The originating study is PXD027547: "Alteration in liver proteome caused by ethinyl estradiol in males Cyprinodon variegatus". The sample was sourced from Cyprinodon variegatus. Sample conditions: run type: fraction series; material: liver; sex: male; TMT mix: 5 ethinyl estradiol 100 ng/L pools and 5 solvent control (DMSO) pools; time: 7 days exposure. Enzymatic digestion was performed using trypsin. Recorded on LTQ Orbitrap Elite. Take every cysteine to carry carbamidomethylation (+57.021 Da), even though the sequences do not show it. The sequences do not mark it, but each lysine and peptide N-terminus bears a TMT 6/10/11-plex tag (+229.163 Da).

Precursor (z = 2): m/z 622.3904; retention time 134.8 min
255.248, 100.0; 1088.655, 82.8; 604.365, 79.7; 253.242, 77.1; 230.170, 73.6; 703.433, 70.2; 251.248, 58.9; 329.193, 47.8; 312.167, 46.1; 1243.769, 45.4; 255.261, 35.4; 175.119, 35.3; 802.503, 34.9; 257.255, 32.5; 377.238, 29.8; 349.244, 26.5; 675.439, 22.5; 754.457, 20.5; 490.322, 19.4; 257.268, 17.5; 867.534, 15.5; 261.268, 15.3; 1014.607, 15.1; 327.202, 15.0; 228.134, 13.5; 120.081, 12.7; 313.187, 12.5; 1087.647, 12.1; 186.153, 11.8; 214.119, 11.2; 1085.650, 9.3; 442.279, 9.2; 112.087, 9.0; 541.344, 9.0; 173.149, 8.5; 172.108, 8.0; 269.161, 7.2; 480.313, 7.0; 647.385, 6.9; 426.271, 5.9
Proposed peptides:
1. FINVVIPGR	0.99
PTMs: only the fixed ones; Mass error: +0.9 ppm; Cleavages seen: 7 of 8; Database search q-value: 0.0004; Precursor neutral mass: 1242.766 Da; Residues whose order the peaks leave open: P7-G8
Fragment matches: y1 at 175.12; y3 at 329.19; y4 at 442.28; y5 at 541.34; y7 at 754.46; y8 at 867.53; b1 at 377.24; b2 at 490.32; b3 at 604.37; b4 at 703.43; b5 at 802.50; y3-NH3 at 312.17; a1 at 349.24; a4 at 675.44; p at 1243.77; internal NVV at 313.19; internal INV at 327.20; internal INVV at 426.27; imm(R-NH3) at 112.09; imm(F) at 120.08; whole tag at 230.17